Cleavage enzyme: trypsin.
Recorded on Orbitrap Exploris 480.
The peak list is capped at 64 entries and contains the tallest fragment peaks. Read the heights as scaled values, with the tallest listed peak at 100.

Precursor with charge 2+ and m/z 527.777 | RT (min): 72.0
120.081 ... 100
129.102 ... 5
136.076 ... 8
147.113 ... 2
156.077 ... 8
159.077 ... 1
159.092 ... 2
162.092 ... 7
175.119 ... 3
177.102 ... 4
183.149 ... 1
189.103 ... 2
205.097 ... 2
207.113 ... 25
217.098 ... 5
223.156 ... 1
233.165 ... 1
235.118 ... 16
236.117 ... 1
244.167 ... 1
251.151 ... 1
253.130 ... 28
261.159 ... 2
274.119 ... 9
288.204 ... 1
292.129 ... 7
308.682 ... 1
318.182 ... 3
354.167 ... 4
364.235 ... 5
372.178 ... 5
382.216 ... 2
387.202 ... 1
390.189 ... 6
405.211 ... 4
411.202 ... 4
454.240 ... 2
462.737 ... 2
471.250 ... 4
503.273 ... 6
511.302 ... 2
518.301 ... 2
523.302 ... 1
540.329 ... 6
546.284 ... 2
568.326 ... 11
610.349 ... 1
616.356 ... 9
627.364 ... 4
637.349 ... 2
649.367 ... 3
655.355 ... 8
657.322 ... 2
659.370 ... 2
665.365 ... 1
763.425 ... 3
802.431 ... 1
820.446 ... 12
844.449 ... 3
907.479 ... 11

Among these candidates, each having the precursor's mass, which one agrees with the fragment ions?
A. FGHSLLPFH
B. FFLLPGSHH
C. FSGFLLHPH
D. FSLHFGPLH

Answer: C (FSGFLLHPH).

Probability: 99%
Interpreted peaks: imm(F) at 120.081; y1 at 156.077; internal-GF-CO at 177.102; internal-GF at 205.097; a2 at 207.113; b2-H2O at 217.098; internal-LH-CO at 223.156; internal-FL-CO at 233.165; y2-H2O at 235.118; internal-LH at 251.151; y2 at 253.130; internal-FL at 261.159; b3-H2O at 274.119; b3 at 292.129; y5++ at 308.682; internal-GFL at 318.182; internal-LLH at 364.235; y3-H2O at 372.178; y6++ at 382.216; y3 at 390.189; internal-SGFL at 405.211; y8++ at 454.240; y4 at 503.273; internal-FLLH at 511.302; y5 at 616.356; b6 at 665.365; y6 at 763.425; b7 at 802.431; y7 at 820.446; y8 at 907.479